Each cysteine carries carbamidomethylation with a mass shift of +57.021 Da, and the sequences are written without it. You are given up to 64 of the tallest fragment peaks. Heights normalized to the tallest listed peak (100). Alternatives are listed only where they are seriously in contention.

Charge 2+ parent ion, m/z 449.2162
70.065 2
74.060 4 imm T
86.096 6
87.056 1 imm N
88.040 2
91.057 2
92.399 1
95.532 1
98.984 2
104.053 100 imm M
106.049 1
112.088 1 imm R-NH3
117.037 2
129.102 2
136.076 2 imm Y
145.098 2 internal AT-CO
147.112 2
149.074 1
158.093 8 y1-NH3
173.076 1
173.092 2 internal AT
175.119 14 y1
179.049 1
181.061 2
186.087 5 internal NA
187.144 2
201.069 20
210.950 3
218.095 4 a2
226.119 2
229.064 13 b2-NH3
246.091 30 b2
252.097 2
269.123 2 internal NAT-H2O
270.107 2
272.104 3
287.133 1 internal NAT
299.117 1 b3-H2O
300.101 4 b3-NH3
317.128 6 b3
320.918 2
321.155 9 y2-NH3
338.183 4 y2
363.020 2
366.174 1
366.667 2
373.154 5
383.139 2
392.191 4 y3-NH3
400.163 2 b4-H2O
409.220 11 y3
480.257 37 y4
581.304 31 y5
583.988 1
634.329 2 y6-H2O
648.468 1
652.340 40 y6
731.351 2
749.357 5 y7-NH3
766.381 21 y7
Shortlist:
- MNATAAYR (99%)
Calculated monoisotopic mass: 896.4174 Da; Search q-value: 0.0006; Measured neutral mass: 896.418 Da

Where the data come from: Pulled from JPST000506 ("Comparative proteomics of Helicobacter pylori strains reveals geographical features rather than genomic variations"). Experimental condition: organism: Helicobacter pylori. The sample was digested using trypsin.